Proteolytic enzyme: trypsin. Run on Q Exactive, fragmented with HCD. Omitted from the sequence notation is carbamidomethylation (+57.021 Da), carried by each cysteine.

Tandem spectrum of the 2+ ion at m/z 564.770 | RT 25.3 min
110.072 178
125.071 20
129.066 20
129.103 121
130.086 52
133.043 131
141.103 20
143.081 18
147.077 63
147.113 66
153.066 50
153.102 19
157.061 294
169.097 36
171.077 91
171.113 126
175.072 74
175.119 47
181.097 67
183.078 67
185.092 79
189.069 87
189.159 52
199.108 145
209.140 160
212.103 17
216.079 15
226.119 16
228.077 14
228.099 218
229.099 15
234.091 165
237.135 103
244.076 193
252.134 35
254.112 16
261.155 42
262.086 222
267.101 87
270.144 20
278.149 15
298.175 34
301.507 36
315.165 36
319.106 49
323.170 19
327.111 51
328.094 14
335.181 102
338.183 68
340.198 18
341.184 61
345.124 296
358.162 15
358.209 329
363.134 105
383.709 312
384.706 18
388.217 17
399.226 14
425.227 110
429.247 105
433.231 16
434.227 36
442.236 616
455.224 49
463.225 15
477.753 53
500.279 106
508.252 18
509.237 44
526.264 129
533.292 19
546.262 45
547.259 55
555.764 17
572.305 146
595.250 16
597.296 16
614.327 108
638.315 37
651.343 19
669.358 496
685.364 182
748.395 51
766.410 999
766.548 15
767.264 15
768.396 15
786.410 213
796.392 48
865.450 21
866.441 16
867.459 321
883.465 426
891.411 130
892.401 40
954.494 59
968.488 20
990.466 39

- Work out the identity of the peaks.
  {"147.113": "y1 +K", "388.217": "y4 +SGP", "572.305": "y6 +PS", "669.358": "y7 +P", "335.181": "y7(2+)", "766.410": "y8 +P", "383.709": "y8(2+)", "867.459": "y9 +T", "262.086": "b2 +CT", "363.134": "b3 +T", "129.103": "y1-H2O", "130.086": "y1-NH3", "651.343": "y7-H2O", "748.395": "y8-H2O", "425.227": "y9-H2O(2+)", "244.076": "b2-H2O", "345.124": "b3-H2O", "133.043": "a1", "234.091": "a2", "555.764": "precursor-H2O(2+)"}

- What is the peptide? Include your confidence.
  #1 CTTPPPSSGPK [99%]